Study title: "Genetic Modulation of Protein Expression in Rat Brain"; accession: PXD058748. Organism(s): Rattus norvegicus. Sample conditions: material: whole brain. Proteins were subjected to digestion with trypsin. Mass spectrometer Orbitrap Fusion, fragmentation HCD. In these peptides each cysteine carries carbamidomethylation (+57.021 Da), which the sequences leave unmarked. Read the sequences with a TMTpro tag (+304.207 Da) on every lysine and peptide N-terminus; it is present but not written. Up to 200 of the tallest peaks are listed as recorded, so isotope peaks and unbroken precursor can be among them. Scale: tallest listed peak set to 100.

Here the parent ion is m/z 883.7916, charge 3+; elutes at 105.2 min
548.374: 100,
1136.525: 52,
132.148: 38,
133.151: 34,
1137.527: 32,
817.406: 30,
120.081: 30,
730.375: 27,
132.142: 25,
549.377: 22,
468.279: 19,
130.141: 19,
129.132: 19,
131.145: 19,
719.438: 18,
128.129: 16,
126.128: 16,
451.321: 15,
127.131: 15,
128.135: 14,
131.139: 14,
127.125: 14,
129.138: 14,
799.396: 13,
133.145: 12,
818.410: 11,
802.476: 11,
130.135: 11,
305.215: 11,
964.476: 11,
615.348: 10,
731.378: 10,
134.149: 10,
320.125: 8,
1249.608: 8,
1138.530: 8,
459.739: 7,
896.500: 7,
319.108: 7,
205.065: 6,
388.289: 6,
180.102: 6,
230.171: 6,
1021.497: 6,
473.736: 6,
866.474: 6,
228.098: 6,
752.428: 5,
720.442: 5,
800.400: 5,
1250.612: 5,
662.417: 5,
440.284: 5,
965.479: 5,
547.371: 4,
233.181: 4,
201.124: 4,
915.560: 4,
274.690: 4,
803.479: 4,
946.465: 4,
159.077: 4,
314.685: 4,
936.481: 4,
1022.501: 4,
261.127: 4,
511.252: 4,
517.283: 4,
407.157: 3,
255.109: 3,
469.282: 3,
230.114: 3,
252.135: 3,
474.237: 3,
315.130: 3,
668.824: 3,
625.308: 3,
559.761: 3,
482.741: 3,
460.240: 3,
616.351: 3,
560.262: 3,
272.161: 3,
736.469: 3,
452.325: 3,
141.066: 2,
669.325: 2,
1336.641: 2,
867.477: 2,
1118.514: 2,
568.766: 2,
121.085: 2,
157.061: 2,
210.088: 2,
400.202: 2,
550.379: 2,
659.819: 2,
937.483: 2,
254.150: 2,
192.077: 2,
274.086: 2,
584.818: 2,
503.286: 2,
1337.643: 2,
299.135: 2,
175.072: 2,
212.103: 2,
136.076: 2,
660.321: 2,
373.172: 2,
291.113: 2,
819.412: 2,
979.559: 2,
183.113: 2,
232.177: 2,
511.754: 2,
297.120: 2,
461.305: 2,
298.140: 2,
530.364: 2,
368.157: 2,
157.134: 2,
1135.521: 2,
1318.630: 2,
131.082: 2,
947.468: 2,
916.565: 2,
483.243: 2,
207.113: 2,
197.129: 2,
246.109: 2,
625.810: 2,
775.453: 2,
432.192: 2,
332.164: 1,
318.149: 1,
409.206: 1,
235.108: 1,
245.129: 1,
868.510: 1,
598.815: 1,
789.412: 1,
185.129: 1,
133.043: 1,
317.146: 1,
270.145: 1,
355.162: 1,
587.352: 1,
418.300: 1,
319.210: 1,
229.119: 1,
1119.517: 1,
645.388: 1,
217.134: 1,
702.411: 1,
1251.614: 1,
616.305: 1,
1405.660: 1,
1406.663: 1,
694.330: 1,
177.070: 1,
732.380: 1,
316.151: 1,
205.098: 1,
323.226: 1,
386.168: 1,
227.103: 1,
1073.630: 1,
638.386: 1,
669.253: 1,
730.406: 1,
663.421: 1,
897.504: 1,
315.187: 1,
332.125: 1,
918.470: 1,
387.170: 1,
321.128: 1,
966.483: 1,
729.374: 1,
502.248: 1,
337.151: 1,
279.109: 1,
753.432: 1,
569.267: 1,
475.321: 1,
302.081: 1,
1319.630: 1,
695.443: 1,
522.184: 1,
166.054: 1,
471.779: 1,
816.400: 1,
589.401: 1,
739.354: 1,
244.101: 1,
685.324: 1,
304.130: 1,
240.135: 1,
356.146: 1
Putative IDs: {"DYSFEEPNTEDLLMLPK": "45%"}
Observed mass: 2648.353 Da
Labelled peaks: 120.08 [imm. F], 121.09 [imm. F 13C], 126.13 [tag reporter], 127.13 [tag reporter], 127.13 [tag reporter], 128.13 [tag reporter], 128.14 [tag reporter], 129.13 [tag reporter], 129.14 [tag reporter], 130.14 [tag reporter], 130.14 [tag reporter], 131.14 [tag reporter], 131.15 [tag reporter], 132.14 [tag reporter], 132.15 [tag reporter], 133.15 [tag reporter], 133.15 [tag reporter], 134.15 [tag reporter], 136.08 [imm. Y], 274.69 [y2++], 305.22 [intact tag], 356.15 [int. EEP], 451.32 [y1], 452.33 [y1 13C], 530.36 [y2-H2O], 548.37 [y2], 549.38 [y2 13C], 550.38 [y2 13C2], 730.41 [y10-H2O++], 789.41 [a4], 799.40 [b4-H2O], 800.40 [b4-H2O 13C], 817.41 [b4], 818.41 [b4 13C], 819.41 [b4 13C2]